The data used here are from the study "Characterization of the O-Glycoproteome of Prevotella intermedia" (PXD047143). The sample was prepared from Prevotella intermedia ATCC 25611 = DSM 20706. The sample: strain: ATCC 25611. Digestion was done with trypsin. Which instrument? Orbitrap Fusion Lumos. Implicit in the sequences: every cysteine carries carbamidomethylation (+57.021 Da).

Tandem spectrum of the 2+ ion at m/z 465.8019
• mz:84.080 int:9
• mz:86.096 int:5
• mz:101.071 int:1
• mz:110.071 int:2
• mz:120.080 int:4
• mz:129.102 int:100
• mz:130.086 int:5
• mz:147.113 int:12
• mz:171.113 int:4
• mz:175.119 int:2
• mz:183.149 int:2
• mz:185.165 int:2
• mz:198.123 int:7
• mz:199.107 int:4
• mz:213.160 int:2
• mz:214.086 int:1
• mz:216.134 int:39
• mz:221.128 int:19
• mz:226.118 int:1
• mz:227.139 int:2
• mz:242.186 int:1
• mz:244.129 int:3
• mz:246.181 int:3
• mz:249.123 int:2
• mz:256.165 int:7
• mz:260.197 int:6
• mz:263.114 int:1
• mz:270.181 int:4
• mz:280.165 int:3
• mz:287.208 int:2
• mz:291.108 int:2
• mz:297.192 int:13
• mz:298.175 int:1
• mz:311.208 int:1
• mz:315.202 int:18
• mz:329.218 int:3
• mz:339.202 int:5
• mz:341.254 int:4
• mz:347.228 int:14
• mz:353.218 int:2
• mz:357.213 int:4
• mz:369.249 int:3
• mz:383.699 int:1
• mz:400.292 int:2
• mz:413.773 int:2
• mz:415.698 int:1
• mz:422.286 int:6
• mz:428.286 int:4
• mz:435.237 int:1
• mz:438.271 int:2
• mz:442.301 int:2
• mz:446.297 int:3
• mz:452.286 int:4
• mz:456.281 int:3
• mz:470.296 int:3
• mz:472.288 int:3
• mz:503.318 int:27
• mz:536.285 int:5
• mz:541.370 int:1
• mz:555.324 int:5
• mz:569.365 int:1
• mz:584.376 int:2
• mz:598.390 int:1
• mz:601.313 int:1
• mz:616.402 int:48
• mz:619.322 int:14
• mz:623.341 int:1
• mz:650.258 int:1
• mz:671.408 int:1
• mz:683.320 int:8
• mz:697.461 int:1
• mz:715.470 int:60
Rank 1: SKVIGVSLK
Confidence: 0.99
Alternatives: none
Precursor error: -1.8 ppm | Matched intensity: 78% | Observed mass: 929.589 Da | Order not shown by the fragments: none
Fragment assignments: 129.10: y1-H2O | 715.47: y7 | 616.40: y6 | 216.13: b2 | 503.32: y5 | 315.20: b3 | 347.23: y3 | 297.19: b3-H2O | 147.11: y1 | 84.08: immonium K-NH3 | 198.12: b2-H2O | 422.29: y8++ | 260.20: y2 | 130.09: y1-NH3 | 86.10: immonium L/I | 428.29: b4 | 270.18: VIG internal | 357.21: IGVS internal | 199.11: b2-NH3 | 341.25: KVI internal | 171.11: IG internal | 446.30: y4 | 369.25: VIGV internal | 329.22: y3-H2O | 244.13: GVS internal | 413.77: y8-NH3++ | 185.17: VI-CO internal | 287.21: a3 | 213.16: VI internal | 584.38: b6 | 400.29: a4 | 697.46: y7-H2O | 242.19: y2-H2O | 671.41: b7 | 598.39: y6-H2O | 298.18: b3-NH3 | 226.12: GVS-H2O internal